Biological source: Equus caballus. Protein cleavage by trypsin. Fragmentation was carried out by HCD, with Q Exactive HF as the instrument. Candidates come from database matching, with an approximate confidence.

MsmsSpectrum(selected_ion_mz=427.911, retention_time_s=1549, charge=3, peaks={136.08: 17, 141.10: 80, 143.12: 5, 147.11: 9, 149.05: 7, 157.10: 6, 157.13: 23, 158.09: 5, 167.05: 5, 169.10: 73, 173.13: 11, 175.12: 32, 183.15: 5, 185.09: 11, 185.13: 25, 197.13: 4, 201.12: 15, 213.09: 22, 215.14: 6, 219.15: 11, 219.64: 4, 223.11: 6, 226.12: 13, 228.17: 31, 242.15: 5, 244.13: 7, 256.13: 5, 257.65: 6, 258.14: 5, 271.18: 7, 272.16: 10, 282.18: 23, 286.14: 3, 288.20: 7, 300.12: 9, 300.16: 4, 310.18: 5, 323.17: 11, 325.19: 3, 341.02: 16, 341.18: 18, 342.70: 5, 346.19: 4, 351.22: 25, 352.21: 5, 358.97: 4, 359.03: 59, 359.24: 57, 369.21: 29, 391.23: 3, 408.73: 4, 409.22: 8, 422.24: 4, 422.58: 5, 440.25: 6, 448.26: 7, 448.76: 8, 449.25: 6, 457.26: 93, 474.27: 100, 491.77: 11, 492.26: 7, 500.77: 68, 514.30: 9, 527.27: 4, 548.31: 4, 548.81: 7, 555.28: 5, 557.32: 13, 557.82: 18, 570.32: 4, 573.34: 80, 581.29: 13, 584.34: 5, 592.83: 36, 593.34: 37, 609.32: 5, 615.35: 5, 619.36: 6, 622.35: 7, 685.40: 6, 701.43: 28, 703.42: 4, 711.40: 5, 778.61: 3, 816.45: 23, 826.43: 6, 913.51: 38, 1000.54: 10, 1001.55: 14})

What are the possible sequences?
PALSPDKVDALR (prob. 0.99)

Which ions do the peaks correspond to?
474.27,y4
457.26,y8(2+)
141.10,a2
573.34,y5
169.10,b2
500.77,y9(2+)
359.24,y3
913.51,y8
593.34,y11(2+) 13C
592.83,y11(2+)
175.12,y1
228.17,int(KV)
369.21,b4
701.43,y6
185.13,int(AL)
351.22,y6(2+)
157.13,int(AL-28)
816.45,y7
282.18,b3
213.09,int(PD)
341.18,int(PDK)
557.82,y10(2+) 13C
201.12,int(LS)
557.32,y10(2+)
581.29,b6
173.13,int(LS-28)
185.09,int(SP)
491.77,y9-18(2+)
272.16,int(ALS)
1000.54,y9
300.12,int(SPD)
548.81,y10-17(2+)
288.20,y2
448.26,b5-18
492.26,y9-17(2+)
244.13,int(DK)
271.18,y2-17
157.10,int(SP-28)
440.25,int(PDKV)
158.09,y1-17
342.70,y6-17(2+)
422.58,precursor-17(3+) 13C
548.31,y10-18(2+)
346.19,b7-18(2+)
300.16,int(DAL)
422.24,precursor-17(3+)
408.73,y7(2+)
286.14,int(VDA)